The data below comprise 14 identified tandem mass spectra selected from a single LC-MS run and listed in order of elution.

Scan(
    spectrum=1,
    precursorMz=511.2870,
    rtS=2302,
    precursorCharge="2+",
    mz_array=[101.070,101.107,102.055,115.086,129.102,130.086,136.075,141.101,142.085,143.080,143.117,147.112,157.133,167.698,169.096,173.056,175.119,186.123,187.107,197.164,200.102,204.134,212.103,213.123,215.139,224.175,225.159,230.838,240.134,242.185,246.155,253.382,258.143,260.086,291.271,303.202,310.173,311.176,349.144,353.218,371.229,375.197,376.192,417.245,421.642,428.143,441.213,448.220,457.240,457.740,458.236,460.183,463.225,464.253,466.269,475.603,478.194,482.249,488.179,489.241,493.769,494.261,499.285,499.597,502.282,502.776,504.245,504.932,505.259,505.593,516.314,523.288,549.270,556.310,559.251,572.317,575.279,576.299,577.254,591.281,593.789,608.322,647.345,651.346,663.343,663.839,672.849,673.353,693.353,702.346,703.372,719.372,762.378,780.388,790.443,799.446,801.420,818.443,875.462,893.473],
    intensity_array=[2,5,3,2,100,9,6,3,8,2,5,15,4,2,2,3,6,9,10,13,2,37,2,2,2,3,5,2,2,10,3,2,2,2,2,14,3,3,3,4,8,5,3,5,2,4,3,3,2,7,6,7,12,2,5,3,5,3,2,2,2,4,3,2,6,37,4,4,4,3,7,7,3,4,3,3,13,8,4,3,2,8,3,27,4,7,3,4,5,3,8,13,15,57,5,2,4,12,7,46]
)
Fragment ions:
y1+ +K	147.112
y2+ +G	204.134
y3+ +V	303.202
y4+ +Y	466.269
y5+ +G	523.288
y7+ +GA	651.346
y8+ +E	780.388
y9+ +L	893.473
b2+ +KL	242.185
b3+ +E	371.229
b5+ +GA	499.285
b6+ +G	556.310
b7+ +Y	719.372
b8+ +V	818.443
b9+ +G	875.462
y1-H2O+	129.102
y1-NH3+	130.086
y2-H2O+	186.123
y2-NH3+	187.107
y8-H2O+	762.378
b2-H2O+	224.175
b2-NH3+	225.159
b3-H2O+	353.218
b7-NH3+	702.346
b8-NH3+	801.420
a1+	101.107
a8+	790.443
parent-H2O++	502.282
parent-NH3++	502.776
imm(E)	102.055
imm(Y)	136.075
First choice: KLEGAGYVGK
Estimated confidence: near certain, 99%

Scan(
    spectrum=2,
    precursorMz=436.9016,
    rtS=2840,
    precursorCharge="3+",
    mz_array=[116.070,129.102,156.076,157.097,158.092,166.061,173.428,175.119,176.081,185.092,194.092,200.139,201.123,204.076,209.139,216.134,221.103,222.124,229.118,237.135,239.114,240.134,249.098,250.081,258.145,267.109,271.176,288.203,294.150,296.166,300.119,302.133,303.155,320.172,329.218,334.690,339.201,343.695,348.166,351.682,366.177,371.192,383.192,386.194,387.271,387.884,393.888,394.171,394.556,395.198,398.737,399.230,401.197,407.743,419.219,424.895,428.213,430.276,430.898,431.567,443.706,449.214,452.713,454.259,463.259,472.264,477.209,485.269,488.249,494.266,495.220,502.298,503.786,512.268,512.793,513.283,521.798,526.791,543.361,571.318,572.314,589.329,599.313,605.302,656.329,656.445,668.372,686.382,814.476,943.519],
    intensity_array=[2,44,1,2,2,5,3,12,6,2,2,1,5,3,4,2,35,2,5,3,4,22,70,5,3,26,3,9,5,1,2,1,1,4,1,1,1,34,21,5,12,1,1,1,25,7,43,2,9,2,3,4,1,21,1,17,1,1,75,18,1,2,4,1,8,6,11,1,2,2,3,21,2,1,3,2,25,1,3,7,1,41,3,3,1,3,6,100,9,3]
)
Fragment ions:
y1+ +R	175.119
y2+ +L	288.203
y3+ +V	387.271
y4+ +D	502.298
y5+ +S	589.329
y6+ +P	686.382
y6++	343.695
y7+ +K	814.476
y7++	407.743
y8+ +E	943.519
y8++	472.264
y9++ +V	521.798
y10+++ +H	393.888
b2+ +EH	267.109
b3+ +V	366.177
b4+ +E	495.220
y1-NH3+	158.092
y2-NH3+	271.176
y4-NH3+	485.269
y5-H2O+	571.318
y6-H2O+	668.372
y6-H2O++	334.690
y7-H2O++	398.737
y7-NH3++	399.230
y8-H2O++	463.259
y9-H2O++	512.793
y9-NH3++	513.283
b2-H2O+	249.098
b3-H2O+	348.166
b4-H2O+	477.209
b5-H2O+	605.302
b5-H2O++	303.155
b6-H2O++	351.682
b7-H2O++	395.198
b8-H2O++	452.713
a2+	239.114
parent-H2O+++	430.898
int PS-CO	157.097
int PS	185.092
int VE-CO	201.123
int HV-CO	209.139
int VE	229.118
int HV	237.135
int EK-H2O	240.134
int EK	258.145
int PSD	300.119
int SDV	302.133
int KPSD	428.213
int PSDVL	512.268
First choice: EHVEKPSDVLR
Estimated confidence: near certain, 99%

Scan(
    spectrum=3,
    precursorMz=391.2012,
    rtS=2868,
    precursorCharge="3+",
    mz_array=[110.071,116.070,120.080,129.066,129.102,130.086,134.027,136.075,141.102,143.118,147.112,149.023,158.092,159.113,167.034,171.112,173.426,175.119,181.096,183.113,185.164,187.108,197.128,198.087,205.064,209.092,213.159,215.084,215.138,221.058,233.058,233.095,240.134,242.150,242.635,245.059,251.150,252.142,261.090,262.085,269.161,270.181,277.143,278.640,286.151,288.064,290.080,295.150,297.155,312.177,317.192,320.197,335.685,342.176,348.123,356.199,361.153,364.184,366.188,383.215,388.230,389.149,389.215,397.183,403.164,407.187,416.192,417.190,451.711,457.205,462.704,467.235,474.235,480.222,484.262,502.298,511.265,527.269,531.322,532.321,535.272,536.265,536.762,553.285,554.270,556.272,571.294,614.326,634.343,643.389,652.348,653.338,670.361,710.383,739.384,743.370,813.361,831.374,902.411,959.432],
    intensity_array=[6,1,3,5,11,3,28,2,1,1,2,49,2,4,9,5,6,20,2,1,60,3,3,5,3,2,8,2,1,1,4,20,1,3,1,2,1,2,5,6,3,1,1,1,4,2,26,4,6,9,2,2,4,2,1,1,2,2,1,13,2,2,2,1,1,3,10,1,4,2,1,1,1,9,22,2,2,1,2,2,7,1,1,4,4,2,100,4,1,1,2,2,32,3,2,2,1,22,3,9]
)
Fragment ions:
y1+ +R	175.119
y2+ +H	312.177
y3+ +A	383.215
y4+ +T	484.262
y4++	242.635
y5+ +S	571.294
y5++	286.151
y6+ +V	670.361
y6++	335.685
y7+ +C[+58.0055]	831.374
y7++	416.192
y8+ +A	902.411
y8++	451.711
y9+ +G	959.432
y9++	480.222
y10++ +I	536.762
b2+ +VI	213.159
b3+ +G	270.181
y1-NH3+	158.092
y2-NH3+	295.150
y3-NH3+	366.188
y4-NH3+	467.235
y5-H2O+	553.285
y5-NH3+	554.270
y5-H2O++	277.143
y6-H2O+	652.348
y6-NH3+	653.338
y7-H2O+	813.361
y7-H2O++	407.187
a2+	185.164
int GA	129.066
int IG-CO	143.118
int VS-CO	159.113
int IG	171.112
int VS	187.108
int AC[+58.0055]-CO	205.064
int AC[+58.0055]	233.058
int C[+58.0055]V-CO	233.095
int IGA	242.150
int C[+58.0055]V	261.090
int GAC[+58.0055]	290.080
int C[+58.0055]VS	348.123
int GAC[+58.0055]V	389.149
int STAH	397.183
int IGAC[+58.0055]	403.164
imm(H)	110.071
First choice: VIGAC[+58.0055]VSTAHR
Estimated confidence: very likely, 90%

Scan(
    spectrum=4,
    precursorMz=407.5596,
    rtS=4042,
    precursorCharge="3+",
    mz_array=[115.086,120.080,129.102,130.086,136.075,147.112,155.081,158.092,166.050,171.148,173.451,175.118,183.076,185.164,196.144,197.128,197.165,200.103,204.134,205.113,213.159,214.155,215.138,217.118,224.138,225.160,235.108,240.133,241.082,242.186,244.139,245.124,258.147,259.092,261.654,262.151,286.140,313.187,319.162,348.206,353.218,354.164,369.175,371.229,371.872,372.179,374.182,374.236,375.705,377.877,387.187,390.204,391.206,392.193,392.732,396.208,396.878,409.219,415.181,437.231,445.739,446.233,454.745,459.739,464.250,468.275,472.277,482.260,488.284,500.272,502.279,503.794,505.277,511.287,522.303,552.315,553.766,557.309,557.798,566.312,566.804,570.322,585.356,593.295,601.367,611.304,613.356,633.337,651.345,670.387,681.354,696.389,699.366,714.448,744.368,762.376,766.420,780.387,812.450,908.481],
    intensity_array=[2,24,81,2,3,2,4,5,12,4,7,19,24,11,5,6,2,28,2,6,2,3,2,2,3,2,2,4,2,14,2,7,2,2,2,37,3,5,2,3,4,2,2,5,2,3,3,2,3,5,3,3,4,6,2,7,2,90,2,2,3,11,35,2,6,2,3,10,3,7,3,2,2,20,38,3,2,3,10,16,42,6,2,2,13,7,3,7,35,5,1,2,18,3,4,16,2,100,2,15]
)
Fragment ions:
y1+ +R	175.118
y2+ +S	262.151
y3+ +F	409.219
y3++	205.113
y4+ +L	522.303
y4++	261.654
y5+ +E	651.345
y6+ +E	780.387
y7+ +K	908.481
y7++	454.745
y8++ +L	511.287
b2+ +AQ	200.103
b3+ +L	313.187
b5+ +KE	570.322
b6+ +E	699.366
b7+ +L	812.450
y1-NH3+	158.092
y2-H2O+	244.139
y2-NH3+	245.124
y3-H2O+	391.206
y3-NH3+	392.193
y4-NH3+	505.277
y5-H2O+	633.337
y6-H2O+	762.376
y7-H2O++	445.739
y7-NH3++	446.233
y8-H2O++	502.279
y9-H2O++	566.312
y9-NH3++	566.804
b2-NH3+	183.076
b5-H2O+	552.315
b6-H2O+	681.354
int FS	235.108
int KE-H2O	240.133
int EE-H2O	241.082
int LK	242.186
int KE	258.147
int EE	259.092
int LKE-H2O	353.218
int KEE-H2O	369.175
int LKE	371.229
int KEE	387.187
int ELF	390.204
int LKEE	500.272
imm(F)	120.080
First choice: AQLKEELFSR
Estimated confidence: near certain, 99%

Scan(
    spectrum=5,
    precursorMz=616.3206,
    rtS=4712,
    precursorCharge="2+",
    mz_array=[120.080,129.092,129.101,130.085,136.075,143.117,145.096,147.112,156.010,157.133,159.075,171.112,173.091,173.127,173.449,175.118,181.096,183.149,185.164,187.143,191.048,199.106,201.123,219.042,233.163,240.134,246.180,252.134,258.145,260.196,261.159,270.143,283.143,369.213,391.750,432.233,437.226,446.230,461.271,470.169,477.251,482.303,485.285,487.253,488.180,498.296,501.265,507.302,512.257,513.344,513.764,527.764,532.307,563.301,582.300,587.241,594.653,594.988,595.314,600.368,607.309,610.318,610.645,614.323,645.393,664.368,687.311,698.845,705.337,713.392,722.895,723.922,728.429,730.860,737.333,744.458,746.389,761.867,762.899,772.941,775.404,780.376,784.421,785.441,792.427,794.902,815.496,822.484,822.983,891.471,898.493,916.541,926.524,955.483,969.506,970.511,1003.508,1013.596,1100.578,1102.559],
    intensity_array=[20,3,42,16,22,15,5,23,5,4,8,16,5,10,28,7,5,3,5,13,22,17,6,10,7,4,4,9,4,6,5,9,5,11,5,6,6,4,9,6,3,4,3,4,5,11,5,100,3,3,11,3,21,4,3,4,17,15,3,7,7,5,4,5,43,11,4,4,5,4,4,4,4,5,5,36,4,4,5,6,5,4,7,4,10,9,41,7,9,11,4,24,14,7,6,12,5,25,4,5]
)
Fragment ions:
y1+ +K	147.112
y2+ +V	246.180
y4+ +NT	461.271
y5+ +A	532.307
y6+ +I	645.393
y7+ +V	744.458
y8+ +A	815.496
y9+ +T	916.541
y10+ +P	1013.596
y10++	507.302
b2+ +GC[+58.0055]	219.042
b5+ +PTA	488.180
b6+ +V	587.241
y1-H2O+	129.101
y1-NH3+	130.085
y10-H2O++	498.296
b5-H2O+	470.169
a2+	191.048
parent-H2O++	607.309
int PTA-H2O	252.134
int PTA	270.143
int PTAV	369.213
First choice: GC[+58.0055]PTAVIANTVK
Estimated confidence: very likely, 90%
Probable second peptide in the scan: TGVKDDKFYQSGM[+15.9949]LLK, charge 3, m/z 615.98; its peaks: b2+ 159.075, b3+ 258.145, y2+ 260.196, b5+ 501.265, y6+ 664.368, y7+ 792.427, y8+ 955.483, y9+ 1102.559

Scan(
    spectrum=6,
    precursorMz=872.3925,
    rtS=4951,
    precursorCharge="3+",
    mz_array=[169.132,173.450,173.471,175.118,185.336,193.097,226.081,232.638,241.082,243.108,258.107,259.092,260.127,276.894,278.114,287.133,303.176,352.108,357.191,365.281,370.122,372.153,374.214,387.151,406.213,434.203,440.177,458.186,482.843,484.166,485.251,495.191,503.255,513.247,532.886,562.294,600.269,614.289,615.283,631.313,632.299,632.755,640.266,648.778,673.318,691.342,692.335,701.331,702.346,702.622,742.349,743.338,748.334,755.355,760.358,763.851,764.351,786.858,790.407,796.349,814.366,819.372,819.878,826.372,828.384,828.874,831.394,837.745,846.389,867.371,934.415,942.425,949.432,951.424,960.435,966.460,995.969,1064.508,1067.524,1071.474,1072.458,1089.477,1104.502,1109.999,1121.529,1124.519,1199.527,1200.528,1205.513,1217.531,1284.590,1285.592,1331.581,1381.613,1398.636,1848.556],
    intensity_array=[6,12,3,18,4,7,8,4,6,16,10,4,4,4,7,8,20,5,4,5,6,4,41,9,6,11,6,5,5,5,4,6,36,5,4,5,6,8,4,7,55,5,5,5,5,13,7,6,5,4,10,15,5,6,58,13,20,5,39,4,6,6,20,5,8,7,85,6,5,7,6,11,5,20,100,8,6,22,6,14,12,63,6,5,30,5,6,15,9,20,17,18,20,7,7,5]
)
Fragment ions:
y1+ +R	175.118
y2+ +Q	303.176
y3+ +A	374.214
y4+ +E	503.255
y5+ +E	632.299
y6+ +Q	760.358
y7+ +A	831.394
y8+ +E	960.435
y9+ +E	1089.477
y10+ +Q	1217.531
y11+ +N	1331.581
b3+ +ATN	287.133
b4+ +F	434.203
b5+ +K	562.294
b6+ +E	691.342
b7+ +V	790.407
b8+ +C[+58.0055]	951.424
b9+ +L	1064.508
b10+ +G	1121.529
b11+ +Y	1284.590
b12+ +N	1398.636
b13++ +Q	763.851
y3-NH3+	357.191
y4-H2O+	485.251
y5-H2O+	614.289
y6-H2O+	742.349
y6-NH3+	743.338
y7-NH3+	814.366
y8-H2O+	942.425
y9-H2O+	1071.474
y9-NH3+	1072.458
y10-H2O+	1199.527
y10-H2O++	600.269
b10-NH3+	1104.502
b12-NH3+	1381.613
b14-H2O++	819.372
int EE-H2O	241.082
int NQ	243.108
int QE	258.107
int EE	259.092
int YN	278.114
int NQE	372.153
int QEE	387.151
int QEEA	458.186
int C[+58.0055]LGY	495.191
b13++ M+1	764.351
b11+ M+1	1285.592
First choice: ATNFKEVC[+58.0055]LGYNQEEAQEEAQR
Estimated confidence: very likely, 90%

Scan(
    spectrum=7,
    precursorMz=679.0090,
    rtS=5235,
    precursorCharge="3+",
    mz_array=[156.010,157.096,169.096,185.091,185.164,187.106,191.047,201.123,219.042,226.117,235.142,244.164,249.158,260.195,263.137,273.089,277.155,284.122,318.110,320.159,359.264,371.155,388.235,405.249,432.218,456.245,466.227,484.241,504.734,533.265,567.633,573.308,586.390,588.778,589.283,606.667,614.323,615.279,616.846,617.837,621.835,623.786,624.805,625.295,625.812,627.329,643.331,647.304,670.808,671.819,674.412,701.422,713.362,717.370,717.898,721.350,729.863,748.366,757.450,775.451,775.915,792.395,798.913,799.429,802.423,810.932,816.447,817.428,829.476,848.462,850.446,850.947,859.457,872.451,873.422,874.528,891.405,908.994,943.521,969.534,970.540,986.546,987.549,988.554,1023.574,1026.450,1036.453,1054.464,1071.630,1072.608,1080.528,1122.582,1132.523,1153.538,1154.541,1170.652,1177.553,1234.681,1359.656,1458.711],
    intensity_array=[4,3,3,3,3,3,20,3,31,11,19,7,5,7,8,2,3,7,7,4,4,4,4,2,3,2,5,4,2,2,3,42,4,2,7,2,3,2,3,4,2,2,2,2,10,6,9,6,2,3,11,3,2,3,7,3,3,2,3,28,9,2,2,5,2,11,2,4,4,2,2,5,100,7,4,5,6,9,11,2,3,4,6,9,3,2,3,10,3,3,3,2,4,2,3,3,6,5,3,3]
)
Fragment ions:
y2+ +IK	260.195
y3+ +V	359.264
y5+ +NI	586.390
y6+ +D	701.422
y7+ +Q	829.476
y8+ +N	943.521
y9+ +K	1071.630
y10+ +Y	1234.681
y10++	617.837
y12++ +SI	717.898
y14++ +AD	810.932
y15++ +P	859.457
y15+++	573.308
y16++ +V	908.994
b2+ +GC[+58.0055]	219.042
b3+ +V	318.110
y14-NH3++	802.423
y15-H2O++	850.446
y15-NH3++	850.947
a2+	191.047
int PAD	284.122
int PADS	371.155
int IYK	405.249
int PADSI	484.241
int PADSIY	647.304
First choice: GC[+58.0055]VPADSIYKNQDNIVIK
Estimated confidence: very likely, 90%

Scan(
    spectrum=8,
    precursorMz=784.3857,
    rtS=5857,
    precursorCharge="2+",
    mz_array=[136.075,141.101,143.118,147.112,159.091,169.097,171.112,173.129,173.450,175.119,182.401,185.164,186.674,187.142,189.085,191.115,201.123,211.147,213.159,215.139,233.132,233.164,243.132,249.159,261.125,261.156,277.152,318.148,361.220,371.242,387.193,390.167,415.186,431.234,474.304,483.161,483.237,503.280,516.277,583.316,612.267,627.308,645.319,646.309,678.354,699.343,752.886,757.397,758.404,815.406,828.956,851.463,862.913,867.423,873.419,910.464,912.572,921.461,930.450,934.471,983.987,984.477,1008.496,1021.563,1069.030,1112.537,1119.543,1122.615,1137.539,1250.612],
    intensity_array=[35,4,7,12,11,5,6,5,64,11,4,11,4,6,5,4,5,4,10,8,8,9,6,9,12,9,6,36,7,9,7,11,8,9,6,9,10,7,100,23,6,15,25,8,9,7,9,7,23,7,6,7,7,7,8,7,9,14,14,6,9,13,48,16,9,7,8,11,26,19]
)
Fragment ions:
y1+ +K	147.112
y5+	516.277
y6+ +E	645.319
y7+ +I	758.404
y8+ +Y	921.461
y9+ +S	1008.496
y10+ +E	1137.539
y11+ +I	1250.612
b2+ +GL	171.112
b3+ +M[+15.9949]	318.148
b4+ +I	431.234
y6-H2O+	627.308
a2+	143.118
int IE-CO	215.139
int LM[+15.9949]-CO	233.132
int IE	243.132
int YI-CO	249.159
int LM[+15.9949]	261.125
int YI	277.152
int M[+15.9949]IE	390.167
imm(Y)	136.075
First choice: GLM[+15.9949]IESYIEPGSQK
Estimated confidence: near certain, 99%

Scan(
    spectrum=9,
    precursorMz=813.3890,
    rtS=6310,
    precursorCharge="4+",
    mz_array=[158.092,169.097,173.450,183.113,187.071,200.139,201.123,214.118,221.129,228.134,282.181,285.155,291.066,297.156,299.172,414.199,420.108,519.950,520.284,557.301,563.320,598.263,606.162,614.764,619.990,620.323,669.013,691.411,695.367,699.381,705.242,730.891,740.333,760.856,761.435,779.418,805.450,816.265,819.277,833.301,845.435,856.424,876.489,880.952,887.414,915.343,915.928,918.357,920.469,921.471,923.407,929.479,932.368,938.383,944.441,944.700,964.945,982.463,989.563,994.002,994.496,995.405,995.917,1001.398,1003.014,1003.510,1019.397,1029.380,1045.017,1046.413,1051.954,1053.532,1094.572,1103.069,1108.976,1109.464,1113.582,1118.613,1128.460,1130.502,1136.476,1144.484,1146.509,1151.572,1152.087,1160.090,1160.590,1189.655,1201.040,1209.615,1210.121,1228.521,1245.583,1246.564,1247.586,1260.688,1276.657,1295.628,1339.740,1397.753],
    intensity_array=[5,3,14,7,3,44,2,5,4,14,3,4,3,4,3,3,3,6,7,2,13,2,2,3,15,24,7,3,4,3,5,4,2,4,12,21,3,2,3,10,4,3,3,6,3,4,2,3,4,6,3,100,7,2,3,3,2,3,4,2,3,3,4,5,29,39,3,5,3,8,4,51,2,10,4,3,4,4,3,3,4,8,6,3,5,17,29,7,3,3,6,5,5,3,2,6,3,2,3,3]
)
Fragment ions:
y5+	563.320
y6+ +K	691.411
y7+ +N	805.450
y8+ +A	876.489
y9+ +L	989.563
y10+ +E	1118.613
y11+ +A	1189.655
y12+ +A	1260.688
y13+ +H	1397.753
y13++	699.381
y15++ +EY	845.435
y16++ +A	880.952
y17++ +P	929.479
y17+++	619.990
y18++ +F	1003.014
y18+++	669.013
y19++ +T	1053.532
y20++ +V	1103.069
y21++ +N	1160.090
y22++ +V	1209.615
b2+ +NI	228.134
b3+ +G	285.155
b4+ +E	414.199
b7+ +EC[+58.0055]E	833.301
b8+ +V	932.368
b9+ +N	1046.413
b17++	995.917
y17-H2O++	920.469
y18-H2O++	994.002
y18-NH3++	994.496
y19-NH3++	1045.017
y20-NH3++	1094.572
y21-NH3++	1151.572
b7-NH3+	816.265
b8-NH3+	915.343
b9-NH3+	1029.380
b10-NH3+	1128.460
b11-H2O+	1228.521
a2+	200.139
int PA	169.097
int VT-H2O	183.113
int GE	187.071
int VT	201.123
int VN	214.118
int EC[+58.0055]	291.066
int LAN	299.172
int EEC[+58.0055]	420.108
int PAEYH	598.263
y17+++ M+1	620.323
y18++ M+1	1003.510
y21++ M+1	1160.590
y22++ M+1	1210.121
First choice: NIGEEC[+58.0055]EVNVTFPAEYHAAELANKPATFK
Estimated confidence: very likely, 90%

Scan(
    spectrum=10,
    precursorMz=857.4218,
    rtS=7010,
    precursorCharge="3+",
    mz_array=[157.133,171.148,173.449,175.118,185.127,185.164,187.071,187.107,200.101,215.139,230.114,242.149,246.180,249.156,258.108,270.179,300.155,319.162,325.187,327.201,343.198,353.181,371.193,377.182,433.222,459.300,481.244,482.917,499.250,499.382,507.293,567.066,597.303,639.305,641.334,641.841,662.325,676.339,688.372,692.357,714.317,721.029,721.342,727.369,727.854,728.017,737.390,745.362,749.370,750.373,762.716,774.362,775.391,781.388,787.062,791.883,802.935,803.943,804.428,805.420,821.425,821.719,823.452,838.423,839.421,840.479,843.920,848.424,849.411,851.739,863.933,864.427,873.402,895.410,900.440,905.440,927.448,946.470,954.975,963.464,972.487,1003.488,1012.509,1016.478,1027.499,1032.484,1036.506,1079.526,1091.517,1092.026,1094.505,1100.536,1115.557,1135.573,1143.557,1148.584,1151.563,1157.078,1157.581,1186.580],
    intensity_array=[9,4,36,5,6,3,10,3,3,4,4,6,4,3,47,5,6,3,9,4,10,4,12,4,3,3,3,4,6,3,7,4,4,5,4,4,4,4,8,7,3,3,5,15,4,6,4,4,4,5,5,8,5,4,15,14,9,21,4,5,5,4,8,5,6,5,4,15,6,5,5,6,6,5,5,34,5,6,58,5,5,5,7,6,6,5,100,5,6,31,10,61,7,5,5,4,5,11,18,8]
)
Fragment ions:
y2+ +VK	246.180
y4+ +NF	507.293
y6+ +TE	737.390
y7+ +T	838.423
y10++ +RTW	641.334
y13++ +EGD	791.883
y14++ +L	848.424
y15++ +N	905.440
y16++ +V	954.975
y17++ +Y	1036.506
y18++ +Q	1100.536
y19++ +L	1157.078
b2+ +AD	187.071
b3+ +A	258.108
b4+ +L	371.193
b5+ +Q	499.250
b18++	1032.484
y14-H2O++	839.421
y16-NH3++	946.470
y17-H2O++	1027.499
y18-H2O++	1091.517
y18-NH3++	1092.026
b4-H2O+	353.181
b5-H2O+	481.244
a3+	230.114
a4+	343.198
parent-NH3+++	851.739
int AL-CO	157.133
int AL	185.127
int LQ	242.149
int DAL	300.155
int VNL	327.201
int YVN	377.182
y10++ M+1	641.841
y19++ M+1	1157.581
First choice: ADALQYVNLEGDRTWTTENFVK
Estimated confidence: near certain, 99%

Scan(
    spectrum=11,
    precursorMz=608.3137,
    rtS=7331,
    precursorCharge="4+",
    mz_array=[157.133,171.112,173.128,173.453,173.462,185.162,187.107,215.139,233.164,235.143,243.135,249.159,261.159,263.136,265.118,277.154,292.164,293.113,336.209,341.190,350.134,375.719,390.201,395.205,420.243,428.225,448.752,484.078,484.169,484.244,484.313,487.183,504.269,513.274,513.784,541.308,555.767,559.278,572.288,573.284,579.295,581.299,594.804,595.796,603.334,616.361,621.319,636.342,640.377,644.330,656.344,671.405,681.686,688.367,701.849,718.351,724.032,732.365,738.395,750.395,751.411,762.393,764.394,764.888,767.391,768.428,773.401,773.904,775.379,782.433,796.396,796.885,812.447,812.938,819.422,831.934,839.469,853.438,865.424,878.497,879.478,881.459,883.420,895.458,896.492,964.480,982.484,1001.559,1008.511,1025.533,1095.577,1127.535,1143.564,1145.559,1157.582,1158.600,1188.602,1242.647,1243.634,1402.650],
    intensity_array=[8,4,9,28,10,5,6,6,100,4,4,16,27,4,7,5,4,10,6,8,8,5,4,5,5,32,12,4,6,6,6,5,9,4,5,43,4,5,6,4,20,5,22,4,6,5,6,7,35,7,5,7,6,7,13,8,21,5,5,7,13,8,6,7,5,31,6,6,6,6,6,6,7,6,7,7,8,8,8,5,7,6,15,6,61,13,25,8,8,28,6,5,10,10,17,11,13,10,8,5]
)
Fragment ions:
y3+ +GHK	341.190
y4+ +S	428.225
y5+ +L	541.308
y6+ +V	640.377
y7+ +Q	768.428
y8+ +A	839.469
y8++	420.243
y9+ +G	896.492
y9++	448.752
y10+ +E	1025.533
y10++	513.274
y11+ +Y	1188.602
y11++	594.804
y12++ +V	644.330
y13++ +D	701.849
y14++ +F	775.379
y15++ +L	831.934
y19+++	724.032
b2+ +FL	261.159
b3+ +E	390.201
b9+	1143.564
b9++	572.288
b10+ +V	1242.647
b13++ +YEG	796.396
y7-NH3+	751.411
y7-H2O++	375.719
y9-H2O+	878.497
y9-NH3+	879.478
y10-NH3+	1008.511
y10-H2O++	504.269
a2+	233.164
int LE-CO	215.139
int VY-CO	235.143
int LE	243.135
int VY	263.136
int YE-CO	265.118
int YK	292.164
int YE	293.113
int YEG	350.134
int LSGH	395.205
First choice: FLESYKLFDVYEGAQVLSGHK
Estimated confidence: near certain, 99%

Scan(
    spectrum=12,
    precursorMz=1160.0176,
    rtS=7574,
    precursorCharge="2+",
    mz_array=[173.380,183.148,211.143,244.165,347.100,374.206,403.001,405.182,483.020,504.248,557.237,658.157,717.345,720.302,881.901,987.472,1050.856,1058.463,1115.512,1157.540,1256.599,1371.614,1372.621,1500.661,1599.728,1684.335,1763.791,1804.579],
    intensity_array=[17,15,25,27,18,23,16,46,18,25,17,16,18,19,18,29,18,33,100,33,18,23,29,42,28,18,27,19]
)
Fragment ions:
y2+ +PK	244.165
y3+ +C[+58.0055]	405.182
y4+ +V	504.248
y8+	1058.463
y9+ +V	1157.540
y10+ +V	1256.599
y11+ +D	1371.614
y12+ +E	1500.661
y13+ +V	1599.728
y14++ +Y	881.901
b3+ +C[+58.0055]GQ	347.100
b5+ +PI	557.237
b6+ +Y	720.302
int PI-CO	183.148
int PI	211.143
int PIY	374.206
int PIYVED	717.345
y11+ M+1	1372.621
First choice: C[+58.0055]GQPIYVEDVVNNYYVC[+58.0055]PK
Estimated confidence: very likely, 90%

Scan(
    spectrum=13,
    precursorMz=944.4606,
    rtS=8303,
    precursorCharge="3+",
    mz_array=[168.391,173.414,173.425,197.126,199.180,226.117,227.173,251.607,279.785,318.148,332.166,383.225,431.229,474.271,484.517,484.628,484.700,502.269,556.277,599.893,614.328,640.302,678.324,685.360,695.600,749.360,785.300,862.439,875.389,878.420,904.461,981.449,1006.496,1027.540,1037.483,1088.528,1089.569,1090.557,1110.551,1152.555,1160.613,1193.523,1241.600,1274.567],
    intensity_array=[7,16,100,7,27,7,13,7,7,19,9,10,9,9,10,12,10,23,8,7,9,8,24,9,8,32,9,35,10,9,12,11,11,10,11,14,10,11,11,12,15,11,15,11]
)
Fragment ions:
y4+	474.271
y6+ +GM[+15.9949]	678.324
y7+ +A	749.360
y8+ +L	862.439
y10+ +NI	1089.569
y11+ +A	1160.613
b3+ +AVM[+15.9949]	318.148
b4+ +I	431.229
b5+ +A	502.269
y6-CH4SO+	614.328
y7-CH4SO+	685.360
b9-H2O+	904.461
int M[+15.9949]IA	332.166
First choice: AVM[+15.9949]IAYGSIYGNTENAANILAGM[+15.9949]LADR
Estimated confidence: very likely, 90%

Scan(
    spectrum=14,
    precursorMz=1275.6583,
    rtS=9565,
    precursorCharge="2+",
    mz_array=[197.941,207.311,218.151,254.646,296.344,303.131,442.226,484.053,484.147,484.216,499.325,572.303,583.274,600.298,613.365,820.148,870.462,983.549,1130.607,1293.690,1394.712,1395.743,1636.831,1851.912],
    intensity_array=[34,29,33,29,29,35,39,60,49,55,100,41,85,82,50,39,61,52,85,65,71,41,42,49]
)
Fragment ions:
y2+ +AK	218.151
y5+ +PAI	499.325
y6+ +N	613.365
y8+ +EQ	870.462
y9+ +L	983.549
y10+ +F	1130.607
y11+ +Y	1293.690
y12+ +T	1394.712
y16+	1851.912
b6+	600.298
b6-NH3+	583.274
a6+	572.303
int VDNI	442.226
First choice: SAVDNIVSEQLTYFLEQNPAIAK
Estimated confidence: very likely, 90%

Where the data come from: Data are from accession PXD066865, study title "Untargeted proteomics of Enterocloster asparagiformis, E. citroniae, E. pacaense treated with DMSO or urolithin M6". Experimental condition: material: cell lysate; treatment: vehicle (DMSO); time: 4 h. The protease used was trypsin. Acquired on Orbitrap Fusion.